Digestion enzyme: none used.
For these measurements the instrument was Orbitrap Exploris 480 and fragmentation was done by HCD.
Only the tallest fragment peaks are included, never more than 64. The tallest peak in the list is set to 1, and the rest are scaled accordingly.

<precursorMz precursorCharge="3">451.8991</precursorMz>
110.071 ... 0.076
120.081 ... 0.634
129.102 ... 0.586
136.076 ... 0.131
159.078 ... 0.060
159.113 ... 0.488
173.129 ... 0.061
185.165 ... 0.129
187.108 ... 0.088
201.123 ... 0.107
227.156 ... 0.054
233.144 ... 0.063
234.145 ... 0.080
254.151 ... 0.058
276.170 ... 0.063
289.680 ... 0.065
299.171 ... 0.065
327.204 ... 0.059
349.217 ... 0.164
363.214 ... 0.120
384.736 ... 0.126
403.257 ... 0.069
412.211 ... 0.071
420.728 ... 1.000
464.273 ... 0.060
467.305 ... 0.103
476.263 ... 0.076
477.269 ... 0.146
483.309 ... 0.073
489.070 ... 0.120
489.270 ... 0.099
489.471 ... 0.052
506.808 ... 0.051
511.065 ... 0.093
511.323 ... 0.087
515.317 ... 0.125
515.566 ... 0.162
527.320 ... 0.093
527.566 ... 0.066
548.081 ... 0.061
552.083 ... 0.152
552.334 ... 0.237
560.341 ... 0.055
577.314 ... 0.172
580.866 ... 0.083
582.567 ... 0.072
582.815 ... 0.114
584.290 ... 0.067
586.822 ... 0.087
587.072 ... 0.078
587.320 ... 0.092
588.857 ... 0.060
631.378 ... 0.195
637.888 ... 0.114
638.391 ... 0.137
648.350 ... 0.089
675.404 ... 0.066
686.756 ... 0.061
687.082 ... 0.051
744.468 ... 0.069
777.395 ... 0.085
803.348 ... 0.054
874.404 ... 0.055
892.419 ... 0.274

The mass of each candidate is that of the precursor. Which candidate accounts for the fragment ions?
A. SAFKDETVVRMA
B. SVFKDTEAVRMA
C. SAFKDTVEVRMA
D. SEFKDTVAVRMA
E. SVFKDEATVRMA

E, sequence SVFKDEATVRMA. Counting the matched b and y ions gives 2 for A, 5 for B, 2 for C, 1 for D and 7 for E.

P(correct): 99%
Peak annotations: 476.263 (y4+), 577.314 (y5+), 648.350 (y6+), 777.395 (y7+), 892.419 (y8+), 584.290 (y10++), 187.108 (b2+), 874.404 (y8-H2O+), 159.113 (a2+), 120.081 (immonium F)